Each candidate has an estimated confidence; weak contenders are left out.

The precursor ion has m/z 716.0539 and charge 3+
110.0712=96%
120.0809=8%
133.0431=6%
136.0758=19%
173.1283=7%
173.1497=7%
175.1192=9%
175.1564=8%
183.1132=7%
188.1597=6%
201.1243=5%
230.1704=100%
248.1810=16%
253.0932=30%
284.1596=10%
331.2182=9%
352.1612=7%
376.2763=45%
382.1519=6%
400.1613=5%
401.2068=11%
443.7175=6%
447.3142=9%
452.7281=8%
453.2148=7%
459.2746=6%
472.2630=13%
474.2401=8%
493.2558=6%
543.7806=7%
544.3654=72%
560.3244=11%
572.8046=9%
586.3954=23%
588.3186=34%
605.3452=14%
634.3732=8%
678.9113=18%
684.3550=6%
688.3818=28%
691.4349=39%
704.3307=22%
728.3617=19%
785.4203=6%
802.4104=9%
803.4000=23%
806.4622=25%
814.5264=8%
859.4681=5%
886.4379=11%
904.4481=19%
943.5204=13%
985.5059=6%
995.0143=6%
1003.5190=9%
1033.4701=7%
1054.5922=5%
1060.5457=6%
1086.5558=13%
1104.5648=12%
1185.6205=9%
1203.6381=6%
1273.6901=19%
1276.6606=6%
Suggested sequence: [TMT6plex]-EN[Deamidated]TEVTVTVHDFPAK[TMT6plex]
Match confidence: high, 98%
Theoretical neutral mass: 2145.1359 Da; Precursor mass error: +1.8 ppm; Backbone bonds with an ion: 12 of 14; From protein: Complement C3 (C3, A0A8C0NYP3); Residues: 101-115; Protein's organism: Canis lupus; Precursor neutral mass: 2145.140 Da
Peak assignments: {"y1": 376.2763, "y2": 447.3142, "y3": 544.3654, "y4": 691.4349, "y5": 806.4622, "y6": 943.5204, "y6^2": 472.2630, "b2": 474.2401, "b4": 704.3307, "b5": 803.4000, "b6": 904.4481, "b7": 1003.5190, "b8": 1104.5648, "b9": 1203.6381, "b11^2": 728.3617, "b6-18": 886.4379, "b7-18": 985.5059, "b8-18": 1086.5558, "b9-18": 1185.6205, "a1": 331.2182, "internal VT-28": 173.1283, "internal VT-18": 183.1132, "internal VT": 201.1243, "internal HD": 253.0932, "internal VHD": 352.1612, "internal HDF": 400.1613, "H immonium": 110.0712, "F immonium": 120.0809, "whole tag": 230.1704}

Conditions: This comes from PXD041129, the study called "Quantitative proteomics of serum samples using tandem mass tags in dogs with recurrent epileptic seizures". The material is from Canis lupus. Experimental condition: material: serum. The protease here was trypsin. The instrument in this experiment was Q Exactive.